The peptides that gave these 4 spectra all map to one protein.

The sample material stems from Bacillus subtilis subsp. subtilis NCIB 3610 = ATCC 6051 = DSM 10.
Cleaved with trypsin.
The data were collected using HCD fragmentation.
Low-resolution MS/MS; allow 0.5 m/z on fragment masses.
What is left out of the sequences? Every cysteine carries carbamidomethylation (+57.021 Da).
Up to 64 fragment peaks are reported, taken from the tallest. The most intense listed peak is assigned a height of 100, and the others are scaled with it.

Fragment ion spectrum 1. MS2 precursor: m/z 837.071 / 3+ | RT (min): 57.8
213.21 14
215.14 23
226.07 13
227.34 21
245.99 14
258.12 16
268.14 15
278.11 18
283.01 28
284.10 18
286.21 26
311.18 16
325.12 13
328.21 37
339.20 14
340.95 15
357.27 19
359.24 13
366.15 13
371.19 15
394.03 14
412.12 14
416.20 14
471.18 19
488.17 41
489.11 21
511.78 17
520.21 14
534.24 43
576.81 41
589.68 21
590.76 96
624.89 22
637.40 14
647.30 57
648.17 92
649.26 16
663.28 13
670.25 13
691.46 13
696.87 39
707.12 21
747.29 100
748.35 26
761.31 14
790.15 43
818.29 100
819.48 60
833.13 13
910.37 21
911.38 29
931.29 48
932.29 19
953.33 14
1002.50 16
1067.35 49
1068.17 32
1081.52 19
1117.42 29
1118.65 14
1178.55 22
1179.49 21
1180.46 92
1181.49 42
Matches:
#1 VPSTEEM[Oxidation]YNIIVDALAVCPTDR (prob. 0.98)
Ion assignments: y4 (488.17); y5 (648.17); y6 (747.29); y7 (818.29); y10 (1117.42); b8 (953.33); b9 (1067.35); b10 (1180.46); b11 2+ (647.30); b12 2+ (696.87); y4-NH3 (471.18); b14 2+ or b7 (790.15); y8 or b17 2+ (931.29); y9 or b18-H2O 2+ (1002.50); y5 iso1 (649.26); y6 iso1 (748.35); y7 iso1 (819.48); b9 iso1 (1068.17); b10 iso1 (1181.49)

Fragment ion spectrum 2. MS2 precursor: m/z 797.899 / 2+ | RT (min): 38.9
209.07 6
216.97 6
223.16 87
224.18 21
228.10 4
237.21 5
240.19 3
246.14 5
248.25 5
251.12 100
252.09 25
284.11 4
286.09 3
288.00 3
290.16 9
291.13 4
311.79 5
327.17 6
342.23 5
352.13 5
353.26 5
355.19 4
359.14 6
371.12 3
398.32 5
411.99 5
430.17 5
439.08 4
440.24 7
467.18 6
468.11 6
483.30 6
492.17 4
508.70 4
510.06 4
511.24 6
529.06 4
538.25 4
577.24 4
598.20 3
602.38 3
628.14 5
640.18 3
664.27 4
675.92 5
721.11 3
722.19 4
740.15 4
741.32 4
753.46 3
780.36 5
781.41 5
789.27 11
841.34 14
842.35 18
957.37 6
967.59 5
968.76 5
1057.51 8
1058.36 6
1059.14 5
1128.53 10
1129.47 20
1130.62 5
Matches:
#1 HLTDATDTYFAIAR (prob. 0.99)
Ion assignments: y2 (246.14); y3 (359.14); y4 (430.17); y5 (577.24); y7 (841.34); y9 (1057.51); y10 (1128.53); b2 (251.12); b3 (352.13); b4 (467.18); b5 (538.25); y2-H2O (228.10); y3-NH3 (342.23); a2 (223.16); y9 iso1 (1058.36)

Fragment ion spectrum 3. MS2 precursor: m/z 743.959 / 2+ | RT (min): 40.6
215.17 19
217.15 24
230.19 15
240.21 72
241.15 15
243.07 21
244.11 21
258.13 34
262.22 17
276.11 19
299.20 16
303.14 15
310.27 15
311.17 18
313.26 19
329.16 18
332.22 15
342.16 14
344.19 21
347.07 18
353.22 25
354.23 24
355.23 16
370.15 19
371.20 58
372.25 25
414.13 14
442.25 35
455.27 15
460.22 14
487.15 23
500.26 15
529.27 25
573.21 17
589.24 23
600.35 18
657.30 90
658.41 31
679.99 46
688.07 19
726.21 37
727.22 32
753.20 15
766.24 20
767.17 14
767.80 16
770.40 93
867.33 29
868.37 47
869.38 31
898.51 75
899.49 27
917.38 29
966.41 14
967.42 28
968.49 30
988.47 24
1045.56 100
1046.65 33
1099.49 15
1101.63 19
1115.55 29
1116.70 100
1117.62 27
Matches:
#1 KEIAFQIGLALRK (prob. 0.99)
Ion assignments: y2 (303.14); y4 (487.15); y5 (600.35); y6 (657.30); y6 2+ (329.16); y7 (770.40); y8 (898.51); y9 (1045.56); y10 (1116.70); y12 2+ (679.99); b2 (258.13); b3 (371.20); b4 (442.25); b5 (589.24); b3-H2O (353.22); a2 (230.19); a4 (414.13); y6 iso1 (658.41); y8 iso1 (899.49); y9 iso1 (1046.65); y10 iso1 (1117.62)

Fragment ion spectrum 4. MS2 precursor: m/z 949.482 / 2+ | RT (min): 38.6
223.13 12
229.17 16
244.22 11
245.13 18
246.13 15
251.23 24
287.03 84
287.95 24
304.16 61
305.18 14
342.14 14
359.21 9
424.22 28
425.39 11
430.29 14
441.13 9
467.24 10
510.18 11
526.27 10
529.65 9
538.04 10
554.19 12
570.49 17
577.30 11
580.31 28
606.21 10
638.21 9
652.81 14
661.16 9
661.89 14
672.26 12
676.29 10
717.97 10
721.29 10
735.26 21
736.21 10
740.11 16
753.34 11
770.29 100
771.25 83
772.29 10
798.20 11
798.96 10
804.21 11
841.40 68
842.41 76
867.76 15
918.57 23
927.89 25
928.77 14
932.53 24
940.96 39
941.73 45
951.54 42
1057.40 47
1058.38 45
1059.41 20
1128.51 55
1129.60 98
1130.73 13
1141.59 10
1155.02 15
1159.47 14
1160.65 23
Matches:
#1 FRHLTDATDTYFAIAR (prob. 0.99)
Ion assignments: y2 (246.13); y3 (359.21); y4 (430.29); y5 (577.30); y9 (1057.40); y10 (1128.51); b2 (304.16); b3 (441.13); b4 (554.19); b6 (770.29); y3-NH3 (342.14); b2-NH3 (287.03); b3-NH3 (424.22); b5-NH3 (638.21); b6-NH3 (753.34); a4 (526.27); y7 or b7 (841.40); b3-NH3 iso1 (425.39)

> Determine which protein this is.
5-methyltetrahydropteroyltriglutamate--homocysteine methyltransferase (metE, P80877).

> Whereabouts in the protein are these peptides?
FRHLTDATDTYFAIAR (85-100), HLTDATDTYFAIAR (87-100), KEIAFQIGLALRK (575-587), VPSTEEMYNIIVDALAVCPTDR (702-723).

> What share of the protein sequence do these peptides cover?
51 of 762 residues (7%).